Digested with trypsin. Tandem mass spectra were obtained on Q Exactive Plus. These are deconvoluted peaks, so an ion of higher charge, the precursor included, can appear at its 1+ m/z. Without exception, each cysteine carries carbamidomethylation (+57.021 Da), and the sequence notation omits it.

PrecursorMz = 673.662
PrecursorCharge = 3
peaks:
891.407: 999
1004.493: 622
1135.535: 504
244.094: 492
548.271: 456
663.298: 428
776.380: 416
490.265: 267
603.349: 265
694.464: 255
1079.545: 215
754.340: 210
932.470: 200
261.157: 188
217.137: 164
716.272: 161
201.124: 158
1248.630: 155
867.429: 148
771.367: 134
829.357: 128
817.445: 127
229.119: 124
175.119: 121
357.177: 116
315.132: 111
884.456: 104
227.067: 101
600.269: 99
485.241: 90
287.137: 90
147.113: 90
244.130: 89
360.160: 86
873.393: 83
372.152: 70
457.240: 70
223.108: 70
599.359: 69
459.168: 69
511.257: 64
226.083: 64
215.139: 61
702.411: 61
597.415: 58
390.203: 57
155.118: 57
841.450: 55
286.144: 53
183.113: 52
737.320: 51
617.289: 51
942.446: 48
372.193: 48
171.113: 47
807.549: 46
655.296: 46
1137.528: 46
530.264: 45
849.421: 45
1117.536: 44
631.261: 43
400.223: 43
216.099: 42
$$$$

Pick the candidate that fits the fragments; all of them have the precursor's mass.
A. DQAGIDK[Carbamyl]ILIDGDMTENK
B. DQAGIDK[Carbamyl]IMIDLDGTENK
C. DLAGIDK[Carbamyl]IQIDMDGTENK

B
Totals of matched b and y ions: 13 for A, 17 for B and 7 for C.

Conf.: 0.90
Matched peaks: 147.113 -> y1, 171.113 -> int(GI), 201.124 -> int(ID-CO), 216.099 -> a2, 226.083 -> b2-H2O, 227.067 -> b2-NH3, 229.119 -> int(ID), 244.094 -> b2, 244.130 -> y2-NH3, 261.157 -> y2, 287.137 -> a3, 315.132 -> b3, 357.177 -> int(AGID), 360.160 -> int(MID), 372.152 -> b4, 372.193 -> y3-H2O, 390.203 -> y3, 400.223 -> int(IDK[Carbamyl]), 457.240 -> a5, 485.241 -> b5, 530.264 -> y5-H2O, 548.271 -> y5, 600.269 -> b6, 663.298 -> y6, 754.340 -> b7-NH3, 771.367 -> b7, 776.380 -> y7, 867.429 -> b8-NH3, 873.393 -> y8-H2O, 884.456 -> b8, 891.407 -> y8, 1004.493 -> y9, 1117.536 -> y10-H2O, 1135.535 -> y10, 1248.630 -> y11